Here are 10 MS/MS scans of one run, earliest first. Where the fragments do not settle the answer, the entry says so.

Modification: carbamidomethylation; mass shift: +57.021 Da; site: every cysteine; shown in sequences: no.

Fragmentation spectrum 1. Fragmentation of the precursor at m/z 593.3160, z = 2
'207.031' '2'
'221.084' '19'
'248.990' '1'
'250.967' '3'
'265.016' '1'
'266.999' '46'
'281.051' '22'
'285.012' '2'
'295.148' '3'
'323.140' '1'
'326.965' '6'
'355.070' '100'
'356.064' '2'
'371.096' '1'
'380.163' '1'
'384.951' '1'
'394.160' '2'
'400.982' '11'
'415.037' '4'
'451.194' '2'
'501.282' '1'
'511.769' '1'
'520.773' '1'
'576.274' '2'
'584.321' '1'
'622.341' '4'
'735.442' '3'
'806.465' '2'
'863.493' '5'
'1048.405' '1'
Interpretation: AGGHGAIGPVGHR - 90%
Molecular formula: C50H80N20O14
Mass error: +1.0 ppm
Explained peaks: 863.493 y9, 622.341 y6, 295.148 y2-NH3, 806.465 y8, 584.321 precursor-H2O²⁺, 380.163 b5, 323.140 b4, 520.773 y11-NH3²⁺

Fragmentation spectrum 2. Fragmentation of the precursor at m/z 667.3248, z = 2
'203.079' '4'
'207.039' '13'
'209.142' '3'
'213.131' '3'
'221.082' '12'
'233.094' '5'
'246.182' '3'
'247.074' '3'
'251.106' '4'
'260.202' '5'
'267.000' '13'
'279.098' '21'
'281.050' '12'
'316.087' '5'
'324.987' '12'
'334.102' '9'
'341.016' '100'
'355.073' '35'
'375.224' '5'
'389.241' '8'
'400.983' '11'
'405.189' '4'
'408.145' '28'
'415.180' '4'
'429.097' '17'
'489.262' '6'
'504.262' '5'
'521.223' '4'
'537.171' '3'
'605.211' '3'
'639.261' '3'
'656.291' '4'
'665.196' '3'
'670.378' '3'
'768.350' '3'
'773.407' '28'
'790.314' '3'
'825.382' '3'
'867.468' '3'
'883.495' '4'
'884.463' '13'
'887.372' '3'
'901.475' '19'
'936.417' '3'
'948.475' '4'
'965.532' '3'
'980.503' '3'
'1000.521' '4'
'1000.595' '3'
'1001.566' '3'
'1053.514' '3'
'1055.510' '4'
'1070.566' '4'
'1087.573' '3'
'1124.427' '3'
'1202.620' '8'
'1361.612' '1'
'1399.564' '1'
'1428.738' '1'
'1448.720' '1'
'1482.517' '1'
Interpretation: MDSVQGQVNEVK - 99%
Molecular formula: C54H92N16O21S
Mass error: +0.5 ppm
Explained peaks: 773.407 y7, 901.475 y8, 884.463 y8-NH3, 334.102 b3, 1202.620 y11, 489.262 y4, 375.224 y3, 1070.566 y10-NH3, 246.182 y2, 247.074 b2, 1087.573 y10

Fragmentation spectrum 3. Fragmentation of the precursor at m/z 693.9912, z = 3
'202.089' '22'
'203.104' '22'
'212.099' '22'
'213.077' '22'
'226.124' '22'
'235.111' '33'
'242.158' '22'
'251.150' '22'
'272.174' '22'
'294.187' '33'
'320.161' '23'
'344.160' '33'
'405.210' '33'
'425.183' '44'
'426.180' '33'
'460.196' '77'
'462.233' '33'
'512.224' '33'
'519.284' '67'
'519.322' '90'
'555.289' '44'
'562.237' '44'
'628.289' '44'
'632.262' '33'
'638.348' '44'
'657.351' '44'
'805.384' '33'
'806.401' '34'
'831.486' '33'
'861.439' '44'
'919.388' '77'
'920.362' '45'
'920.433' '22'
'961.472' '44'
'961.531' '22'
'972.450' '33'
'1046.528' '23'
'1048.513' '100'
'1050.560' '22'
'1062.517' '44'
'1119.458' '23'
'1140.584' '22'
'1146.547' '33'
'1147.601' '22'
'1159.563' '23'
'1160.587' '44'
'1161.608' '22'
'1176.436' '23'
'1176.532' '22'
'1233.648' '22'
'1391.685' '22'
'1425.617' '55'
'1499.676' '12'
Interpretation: (ac)-ASSHHQNDLSTGFHPQFK - 90%
Molecular formula: C91H130N28O29
Mass error: -2.0 ppm
Explained peaks: 1048.513 y9, 519.284 y4, 562.237 b5, 961.472 y8, 425.183 b4, 405.210 y3-NH3, 320.161 y5-NH3²⁺, 1161.608 y10

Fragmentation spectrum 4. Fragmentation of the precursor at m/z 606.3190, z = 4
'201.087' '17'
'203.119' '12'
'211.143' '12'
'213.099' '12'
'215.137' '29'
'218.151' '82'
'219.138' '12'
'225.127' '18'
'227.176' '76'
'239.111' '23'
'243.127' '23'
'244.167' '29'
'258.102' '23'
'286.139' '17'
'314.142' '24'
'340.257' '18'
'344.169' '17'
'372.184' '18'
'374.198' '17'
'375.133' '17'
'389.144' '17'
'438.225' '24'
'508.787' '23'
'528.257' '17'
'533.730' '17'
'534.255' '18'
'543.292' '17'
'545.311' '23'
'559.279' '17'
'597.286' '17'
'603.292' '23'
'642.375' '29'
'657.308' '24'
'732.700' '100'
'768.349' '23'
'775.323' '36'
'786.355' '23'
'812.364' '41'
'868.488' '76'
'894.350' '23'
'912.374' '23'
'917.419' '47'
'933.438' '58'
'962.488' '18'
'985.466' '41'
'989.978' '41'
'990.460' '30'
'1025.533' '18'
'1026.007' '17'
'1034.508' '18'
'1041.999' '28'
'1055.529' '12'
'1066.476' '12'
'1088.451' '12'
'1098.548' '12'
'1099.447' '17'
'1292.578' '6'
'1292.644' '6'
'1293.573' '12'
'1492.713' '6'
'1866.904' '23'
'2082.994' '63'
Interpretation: LLIIEGDHERTEERAELAEAK - 60%
Explained peaks: 732.700 y19³⁺, 218.151 y2, 227.176 b2, 2082.994 y18, 985.466 y17²⁺, 1041.999 y18²⁺, 657.308 y17³⁺, 340.257 b3, 1098.548 y19²⁺

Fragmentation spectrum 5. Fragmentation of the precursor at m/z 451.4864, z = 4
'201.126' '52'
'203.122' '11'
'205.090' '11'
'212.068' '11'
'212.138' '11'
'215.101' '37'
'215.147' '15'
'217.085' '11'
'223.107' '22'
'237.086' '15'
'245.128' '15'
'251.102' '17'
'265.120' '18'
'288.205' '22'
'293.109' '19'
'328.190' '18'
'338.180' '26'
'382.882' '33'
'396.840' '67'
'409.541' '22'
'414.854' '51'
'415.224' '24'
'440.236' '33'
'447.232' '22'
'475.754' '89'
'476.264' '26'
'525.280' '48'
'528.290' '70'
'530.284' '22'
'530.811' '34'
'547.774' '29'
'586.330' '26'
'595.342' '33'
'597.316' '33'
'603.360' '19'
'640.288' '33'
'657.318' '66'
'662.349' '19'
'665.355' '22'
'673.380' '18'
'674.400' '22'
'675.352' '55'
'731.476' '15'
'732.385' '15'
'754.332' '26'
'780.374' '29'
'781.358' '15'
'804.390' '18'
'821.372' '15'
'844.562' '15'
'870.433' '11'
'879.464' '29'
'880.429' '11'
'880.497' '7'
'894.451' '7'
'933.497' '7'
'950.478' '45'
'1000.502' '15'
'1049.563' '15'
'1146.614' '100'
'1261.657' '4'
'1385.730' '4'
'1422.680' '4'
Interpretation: VDLTNNPVAVDHIHMK - 99%
Molecular formula: C78H127N23O24S
Mass error: +1.1 ppm
Explained peaks: 1146.614 y10, 475.754 y8²⁺, 528.290 y4, 657.318 b6, 525.280 y9²⁺, 950.478 y8, 215.101 b2, 640.288 b6-NH3, 440.236 y7²⁺, 382.882 y10³⁺, 879.464 y7, 780.374 y6, 665.355 y5, 447.232 precursor-NH3⁴⁺, 530.284 y14³⁺, 328.190 b3, 1049.563 y9

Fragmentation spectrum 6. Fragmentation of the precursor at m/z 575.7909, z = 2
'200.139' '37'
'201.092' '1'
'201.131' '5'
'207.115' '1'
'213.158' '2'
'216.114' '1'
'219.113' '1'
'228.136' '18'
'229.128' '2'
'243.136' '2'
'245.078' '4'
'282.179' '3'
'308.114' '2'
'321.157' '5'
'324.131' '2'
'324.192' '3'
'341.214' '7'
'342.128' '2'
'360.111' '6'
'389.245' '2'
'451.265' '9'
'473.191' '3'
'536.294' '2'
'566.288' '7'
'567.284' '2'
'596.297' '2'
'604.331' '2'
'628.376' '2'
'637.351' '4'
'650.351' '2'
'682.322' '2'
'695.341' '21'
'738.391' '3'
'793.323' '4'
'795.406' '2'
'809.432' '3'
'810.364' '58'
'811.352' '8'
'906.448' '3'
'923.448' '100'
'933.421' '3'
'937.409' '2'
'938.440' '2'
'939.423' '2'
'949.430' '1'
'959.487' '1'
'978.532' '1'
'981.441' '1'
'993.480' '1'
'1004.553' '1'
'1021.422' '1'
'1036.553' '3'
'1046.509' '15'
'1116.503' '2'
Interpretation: NLIDEDLYR - 99%
Molecular formula: C50H79N13O18
Mass error: +0.6 ppm
Explained peaks: 923.448 y7, 810.364 y6, 200.139 a2, 695.341 y5, 228.136 b2, 451.265 y3, 566.288 y4, 341.214 b3, 321.157 y2-NH3, 245.078 int DE, 793.323 y6-NH3, 473.191 int IDED, 324.192 b3-NH3, 567.284 precursor-NH3²⁺

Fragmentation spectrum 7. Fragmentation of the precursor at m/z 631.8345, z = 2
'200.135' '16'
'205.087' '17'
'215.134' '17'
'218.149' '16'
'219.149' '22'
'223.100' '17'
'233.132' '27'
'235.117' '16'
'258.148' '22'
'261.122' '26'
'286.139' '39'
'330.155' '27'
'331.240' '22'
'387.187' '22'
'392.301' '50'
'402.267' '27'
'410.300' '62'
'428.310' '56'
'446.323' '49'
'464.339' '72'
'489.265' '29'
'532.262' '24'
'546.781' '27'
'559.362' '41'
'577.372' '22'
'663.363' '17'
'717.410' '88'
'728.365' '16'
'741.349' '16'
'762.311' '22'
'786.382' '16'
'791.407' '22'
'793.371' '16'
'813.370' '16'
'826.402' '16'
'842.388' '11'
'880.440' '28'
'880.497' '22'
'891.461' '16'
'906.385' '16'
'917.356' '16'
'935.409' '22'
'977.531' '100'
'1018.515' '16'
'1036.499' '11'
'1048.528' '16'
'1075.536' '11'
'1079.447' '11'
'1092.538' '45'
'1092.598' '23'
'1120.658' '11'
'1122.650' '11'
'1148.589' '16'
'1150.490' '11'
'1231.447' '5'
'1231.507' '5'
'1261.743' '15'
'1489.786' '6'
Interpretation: GIDPYSLDALAK - 99%
Molecular formula: C57H91N13O19
Mass error: -0.8 ppm
Explained peaks: 977.531 y9, 717.410 y7, 1092.538 y10, 286.139 b3, 489.265 y9²⁺, 546.781 y10²⁺, 402.267 y4, 387.187 int SLDA, 258.148 a3, 331.240 y3, 218.149 y2, 728.365 b7-H2O, 1075.536 y10-NH3

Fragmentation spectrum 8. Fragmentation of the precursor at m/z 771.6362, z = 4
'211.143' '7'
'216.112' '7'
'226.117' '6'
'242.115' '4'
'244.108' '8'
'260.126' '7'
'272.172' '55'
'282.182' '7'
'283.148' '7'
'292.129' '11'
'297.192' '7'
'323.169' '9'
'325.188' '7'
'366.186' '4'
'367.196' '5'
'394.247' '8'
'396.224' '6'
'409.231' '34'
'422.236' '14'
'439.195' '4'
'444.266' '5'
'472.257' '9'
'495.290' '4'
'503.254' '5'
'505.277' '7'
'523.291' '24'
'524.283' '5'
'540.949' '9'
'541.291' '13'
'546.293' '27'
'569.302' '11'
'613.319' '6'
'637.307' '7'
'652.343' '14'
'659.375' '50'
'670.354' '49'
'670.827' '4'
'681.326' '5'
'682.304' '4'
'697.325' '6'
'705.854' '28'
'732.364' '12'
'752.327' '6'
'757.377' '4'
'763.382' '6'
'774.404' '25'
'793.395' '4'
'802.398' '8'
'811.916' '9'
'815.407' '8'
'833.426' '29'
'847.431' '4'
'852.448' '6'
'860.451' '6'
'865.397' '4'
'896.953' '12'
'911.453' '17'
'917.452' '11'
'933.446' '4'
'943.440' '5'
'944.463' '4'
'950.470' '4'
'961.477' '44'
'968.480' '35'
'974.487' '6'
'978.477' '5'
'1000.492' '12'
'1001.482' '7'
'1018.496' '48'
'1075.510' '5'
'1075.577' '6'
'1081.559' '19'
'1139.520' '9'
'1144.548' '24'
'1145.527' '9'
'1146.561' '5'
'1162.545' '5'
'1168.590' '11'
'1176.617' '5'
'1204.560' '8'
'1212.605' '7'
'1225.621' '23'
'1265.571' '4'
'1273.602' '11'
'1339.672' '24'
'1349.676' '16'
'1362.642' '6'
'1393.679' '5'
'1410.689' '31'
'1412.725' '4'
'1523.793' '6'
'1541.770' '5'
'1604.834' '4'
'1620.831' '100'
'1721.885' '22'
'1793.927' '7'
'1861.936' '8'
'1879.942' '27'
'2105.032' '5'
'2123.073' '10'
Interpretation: no peptide assigned

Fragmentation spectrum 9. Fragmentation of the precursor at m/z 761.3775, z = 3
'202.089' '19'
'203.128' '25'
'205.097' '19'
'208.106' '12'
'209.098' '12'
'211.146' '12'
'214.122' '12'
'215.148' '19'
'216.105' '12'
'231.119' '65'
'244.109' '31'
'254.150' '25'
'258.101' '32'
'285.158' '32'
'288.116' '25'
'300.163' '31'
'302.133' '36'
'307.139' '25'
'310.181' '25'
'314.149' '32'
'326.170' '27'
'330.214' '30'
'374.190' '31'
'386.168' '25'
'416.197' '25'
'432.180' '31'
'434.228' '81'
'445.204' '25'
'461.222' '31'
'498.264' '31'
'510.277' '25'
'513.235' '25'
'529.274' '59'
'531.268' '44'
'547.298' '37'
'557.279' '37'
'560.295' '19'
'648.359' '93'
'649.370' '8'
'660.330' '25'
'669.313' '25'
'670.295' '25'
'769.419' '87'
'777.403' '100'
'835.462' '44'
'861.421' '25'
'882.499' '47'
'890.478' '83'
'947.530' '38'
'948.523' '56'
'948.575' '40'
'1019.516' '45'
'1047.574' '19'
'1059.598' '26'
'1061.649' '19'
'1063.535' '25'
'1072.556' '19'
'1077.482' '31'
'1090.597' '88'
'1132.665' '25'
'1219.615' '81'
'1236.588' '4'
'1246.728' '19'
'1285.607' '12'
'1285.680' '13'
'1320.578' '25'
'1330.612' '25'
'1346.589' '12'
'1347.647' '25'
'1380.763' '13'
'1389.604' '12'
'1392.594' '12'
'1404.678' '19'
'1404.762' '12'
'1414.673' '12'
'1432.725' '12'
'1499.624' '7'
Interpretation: VMVNSFTVGQEAELETLTGEK - 99%
Molecular formula: C98H160N24O36S
Mass error: -1.8 ppm
Explained peaks: 777.403 y7, 648.359 y6, 890.478 y8, 434.228 y4, 1219.615 y11, 231.119 b2, 1019.516 y9, 531.268 b5, 547.298 y5, 285.158 int VGQ, 386.168 int GQEA, 1330.612 y12-NH3, 861.421 b8-NH3, 660.330 b6-H2O, 1063.535 b10, 1347.647 y12, 1404.678 y13, 1072.556 y10-H2O

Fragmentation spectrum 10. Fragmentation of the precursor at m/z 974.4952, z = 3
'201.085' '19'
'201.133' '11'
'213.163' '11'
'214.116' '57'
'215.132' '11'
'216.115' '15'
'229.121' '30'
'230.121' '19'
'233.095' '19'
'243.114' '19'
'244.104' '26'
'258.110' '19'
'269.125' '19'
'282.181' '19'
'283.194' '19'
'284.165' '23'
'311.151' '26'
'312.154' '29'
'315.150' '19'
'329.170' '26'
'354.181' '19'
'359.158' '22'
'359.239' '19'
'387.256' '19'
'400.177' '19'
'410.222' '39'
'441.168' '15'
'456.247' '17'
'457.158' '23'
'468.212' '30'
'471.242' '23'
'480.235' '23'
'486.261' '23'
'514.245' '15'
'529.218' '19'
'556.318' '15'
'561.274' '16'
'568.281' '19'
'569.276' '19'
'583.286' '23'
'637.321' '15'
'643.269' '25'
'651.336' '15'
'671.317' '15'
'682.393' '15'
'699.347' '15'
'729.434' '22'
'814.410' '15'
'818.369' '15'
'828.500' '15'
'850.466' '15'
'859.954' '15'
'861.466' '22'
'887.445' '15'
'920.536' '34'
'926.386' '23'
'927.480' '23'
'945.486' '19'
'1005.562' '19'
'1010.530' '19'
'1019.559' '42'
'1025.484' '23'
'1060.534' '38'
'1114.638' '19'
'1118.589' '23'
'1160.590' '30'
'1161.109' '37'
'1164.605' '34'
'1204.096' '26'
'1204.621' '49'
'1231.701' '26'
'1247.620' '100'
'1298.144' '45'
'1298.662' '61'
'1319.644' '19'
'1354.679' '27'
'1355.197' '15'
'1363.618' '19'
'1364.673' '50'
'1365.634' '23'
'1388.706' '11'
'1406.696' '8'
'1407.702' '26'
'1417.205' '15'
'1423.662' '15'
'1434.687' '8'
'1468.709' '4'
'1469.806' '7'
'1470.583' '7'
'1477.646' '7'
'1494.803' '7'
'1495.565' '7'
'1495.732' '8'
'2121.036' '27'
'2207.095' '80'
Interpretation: VNLTSSLSAAEQALLSGDEDRLYEALR - 90%
Molecular formula: C124H205N35O46
Mass error: -4.8 ppm
Explained peaks: 1247.620 y23²⁺, 2207.095 y20, 214.116 b2, 1298.144 y24²⁺, 1060.534 y19²⁺, 920.536 y7, 1164.605 y9, 1160.590 y21²⁺, 1354.679 y25²⁺, 1204.096 y22²⁺, 927.480 b10-NH3, 359.239 y3, 1319.644 y11-NH3, 651.336 y5, 1423.662 y12

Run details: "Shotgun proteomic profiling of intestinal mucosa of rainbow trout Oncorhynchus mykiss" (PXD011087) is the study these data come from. Organism(s): Oncorhynchus mykiss. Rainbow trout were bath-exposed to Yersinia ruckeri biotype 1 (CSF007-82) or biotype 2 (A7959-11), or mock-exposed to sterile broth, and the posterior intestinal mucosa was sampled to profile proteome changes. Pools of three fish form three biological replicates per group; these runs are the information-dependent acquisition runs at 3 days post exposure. Sample conditions: material: posterior intestinal mucosa; treatment: Yersinia ruckeri biotype 2 (A7959-11) bath exposure; time: 3 days post exposure; extract: FASP tryptic digest. Digestion of the proteins employed trypsin. The mass spectrometer was TripleTOF 5600.